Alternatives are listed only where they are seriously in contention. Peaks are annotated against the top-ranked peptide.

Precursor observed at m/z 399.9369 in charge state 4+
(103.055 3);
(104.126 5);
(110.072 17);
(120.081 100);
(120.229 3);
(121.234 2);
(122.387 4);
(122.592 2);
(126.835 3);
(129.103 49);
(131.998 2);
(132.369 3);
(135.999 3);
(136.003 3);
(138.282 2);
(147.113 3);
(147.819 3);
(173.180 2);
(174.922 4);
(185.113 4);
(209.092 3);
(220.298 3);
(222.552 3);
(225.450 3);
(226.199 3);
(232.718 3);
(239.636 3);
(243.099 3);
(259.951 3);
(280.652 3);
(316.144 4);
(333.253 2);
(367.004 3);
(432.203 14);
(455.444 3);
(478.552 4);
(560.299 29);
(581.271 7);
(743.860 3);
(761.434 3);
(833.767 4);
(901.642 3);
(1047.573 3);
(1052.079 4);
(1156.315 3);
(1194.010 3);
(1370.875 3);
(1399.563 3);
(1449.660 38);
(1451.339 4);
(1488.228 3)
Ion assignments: 147.113 -> y1, 560.299 -> y4, 280.652 -> y4++, 581.271 -> y9++, 1449.660 -> y11, 129.103 -> y1-H2O, 120.081 -> F immonium
Proposed sequence: FC(cam)KDDENKPC(cam)RK, probable, 90%
Modified residues: carbamidomethylation on C2 and carbamidomethylation on C10
Monoisotopic mass: 1595.7184 Da
Precursor mass error: +0.0 ppm
Backbone bonds with an ion: 4 of 11
From protein: E3 ubiquitin-protein ligase UHRF1 (Uhrf1, Q8VDF2)
Protein positions: 309-320
Organism: Mus musculus

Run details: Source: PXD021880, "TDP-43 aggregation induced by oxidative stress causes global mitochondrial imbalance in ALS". Organism: Mus musculus. The protein sample was treated with trypsin for digestion. Instrument of acquisition: Q Exactive HF. The peak lists were processed by MaxQuant, which moves fragments of known charge to their 1+ m/z.